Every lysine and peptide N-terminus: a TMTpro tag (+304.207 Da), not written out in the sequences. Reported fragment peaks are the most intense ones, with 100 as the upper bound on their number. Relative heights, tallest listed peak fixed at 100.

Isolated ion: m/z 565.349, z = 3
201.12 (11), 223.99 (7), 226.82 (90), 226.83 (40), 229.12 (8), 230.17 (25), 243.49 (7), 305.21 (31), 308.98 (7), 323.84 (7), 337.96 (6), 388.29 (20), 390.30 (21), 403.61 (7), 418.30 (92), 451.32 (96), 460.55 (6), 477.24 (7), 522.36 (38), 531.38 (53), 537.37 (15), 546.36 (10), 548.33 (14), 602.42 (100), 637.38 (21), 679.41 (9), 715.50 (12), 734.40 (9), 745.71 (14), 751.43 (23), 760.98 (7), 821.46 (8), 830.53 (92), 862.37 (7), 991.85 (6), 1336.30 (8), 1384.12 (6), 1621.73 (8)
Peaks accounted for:
ion	m/z
y(1) +K	451.32
y(2) +A	522.36
y(3) +D	637.38
y(4) +N	751.43
b(1) +I	418.30
b(2) +I	531.38
b(3) +A	602.42
b(4) +I	715.50
b(5) +D	830.53
y(4)-NH3	734.40
a(1)	390.30
int ID-CO	201.12
int ID	229.12
whole tag	305.21
Shortlist:
1. IIAIDINDAK, 0.99
Mods: only the fixed ones
Chemical formula: C64[13C]14H134N14[15N]4O22
Theoretical neutral mass: 1693.0271 Da
Intensity explained: 64%
Cleavages seen: 9 of 9
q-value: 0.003
Organism: Bdellovibrio bacteriovorus
Measured neutral mass: 1693.025 Da

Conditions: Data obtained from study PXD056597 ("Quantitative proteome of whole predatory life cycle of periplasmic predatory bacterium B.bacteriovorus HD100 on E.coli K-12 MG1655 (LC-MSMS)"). This sample is of Bdellovibrio bacteriovorus HD100 origin. The sample: strain: HD100 and K-12 MG1655; material: cell pellet; genotype: wild type; medium: Ca/HEPES buffer. For digestion, trypsin was used. MS/MS acquired on Orbitrap Fusion Lumos.